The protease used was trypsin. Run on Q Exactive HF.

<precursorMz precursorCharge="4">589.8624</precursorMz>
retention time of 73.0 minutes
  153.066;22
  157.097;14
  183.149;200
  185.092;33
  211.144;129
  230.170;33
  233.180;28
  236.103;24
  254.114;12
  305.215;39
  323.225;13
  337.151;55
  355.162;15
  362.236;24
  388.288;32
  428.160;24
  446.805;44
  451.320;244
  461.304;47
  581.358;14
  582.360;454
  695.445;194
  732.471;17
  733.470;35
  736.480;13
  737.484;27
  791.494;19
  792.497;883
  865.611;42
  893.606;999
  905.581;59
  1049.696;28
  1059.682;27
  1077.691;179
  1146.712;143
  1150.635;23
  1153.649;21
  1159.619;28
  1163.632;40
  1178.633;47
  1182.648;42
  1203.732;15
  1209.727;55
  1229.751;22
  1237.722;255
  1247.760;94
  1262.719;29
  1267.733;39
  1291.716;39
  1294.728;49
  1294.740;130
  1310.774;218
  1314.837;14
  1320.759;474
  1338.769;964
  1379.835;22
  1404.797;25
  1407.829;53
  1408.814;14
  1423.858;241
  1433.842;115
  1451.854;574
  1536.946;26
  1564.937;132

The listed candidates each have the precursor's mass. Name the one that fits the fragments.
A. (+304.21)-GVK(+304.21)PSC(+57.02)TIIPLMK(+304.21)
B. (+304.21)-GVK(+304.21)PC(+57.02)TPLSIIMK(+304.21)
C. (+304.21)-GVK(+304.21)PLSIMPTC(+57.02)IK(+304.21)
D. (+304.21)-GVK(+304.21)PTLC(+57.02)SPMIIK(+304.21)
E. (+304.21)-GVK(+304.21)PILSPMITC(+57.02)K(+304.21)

It is A, (+304.21)-GVK(+304.21)PSC(+57.02)TIIPLMK(+304.21). For the b and y ions, the match counts are 13 for A, 6 for B, 4 for C, 6 for D and 4 for E.

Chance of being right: 99%
Ions assigned: 451.320 [y1] | 582.360 [y2] | 695.445 [y3] | 792.497 [y4] | 905.581 [y5] | 362.236 [b1] | 461.304 [b2] | 893.606 [b3] | 1077.691 [b5] | 1237.722 [b6] | 1338.769 [b7] | 1451.854 [b8] | 1564.937 [b9] | 1262.719 [y8-NH3] | 1059.682 [b5-H2O] | 1320.759 [b7-H2O] | 1433.842 [b8-H2O] | 865.611 [a3] | 1049.696 [a5] | 1209.727 [a6] | 1310.774 [a7] | 1423.858 [a8] | 1536.946 [a9] | 157.097 [int PS-CO] | 183.149 [int IP-CO] | 185.092 [int PS] | 211.144 [int IP] | 305.215 [intact tag]